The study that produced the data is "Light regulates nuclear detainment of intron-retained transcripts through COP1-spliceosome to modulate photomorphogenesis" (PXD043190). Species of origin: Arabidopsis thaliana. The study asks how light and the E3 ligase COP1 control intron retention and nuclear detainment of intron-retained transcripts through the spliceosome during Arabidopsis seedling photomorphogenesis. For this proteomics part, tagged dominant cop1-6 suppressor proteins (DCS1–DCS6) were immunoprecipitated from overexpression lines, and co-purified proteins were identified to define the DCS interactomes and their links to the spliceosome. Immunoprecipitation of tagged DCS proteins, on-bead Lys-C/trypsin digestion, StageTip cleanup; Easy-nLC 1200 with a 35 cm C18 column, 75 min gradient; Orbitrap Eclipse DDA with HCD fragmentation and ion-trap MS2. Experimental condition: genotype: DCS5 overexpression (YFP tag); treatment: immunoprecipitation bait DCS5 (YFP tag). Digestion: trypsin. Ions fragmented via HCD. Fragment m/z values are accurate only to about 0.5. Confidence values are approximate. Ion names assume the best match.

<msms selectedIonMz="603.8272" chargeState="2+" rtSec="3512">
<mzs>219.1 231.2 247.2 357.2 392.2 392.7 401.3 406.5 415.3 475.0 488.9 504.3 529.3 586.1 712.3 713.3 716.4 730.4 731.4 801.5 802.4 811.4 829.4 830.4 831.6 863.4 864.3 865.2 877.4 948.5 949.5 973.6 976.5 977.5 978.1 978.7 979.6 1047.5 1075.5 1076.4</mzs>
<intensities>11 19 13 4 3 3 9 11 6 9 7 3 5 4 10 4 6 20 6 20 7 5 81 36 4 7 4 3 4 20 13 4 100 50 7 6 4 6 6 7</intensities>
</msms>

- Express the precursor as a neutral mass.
  A neutral mass of 1205.640 Da follows from (m/z − 1.00728) × 2.

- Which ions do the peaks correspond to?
  y2 +VL 231.2; b3 +ISR 357.2; b5 +GD 529.3; b8 +GGS 730.4; b9 +V 829.4; b10 +F 976.5; b8-H2O 712.3; b9-H2O 811.4; a9 801.5; a10 948.5; a11 1047.5; b8 isotope 731.4; b9 isotope 830.4; b10 isotope 977.5

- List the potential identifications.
  ISRGDGGSVFVL
Reliability: almost certain, 99%
Not ruled out: none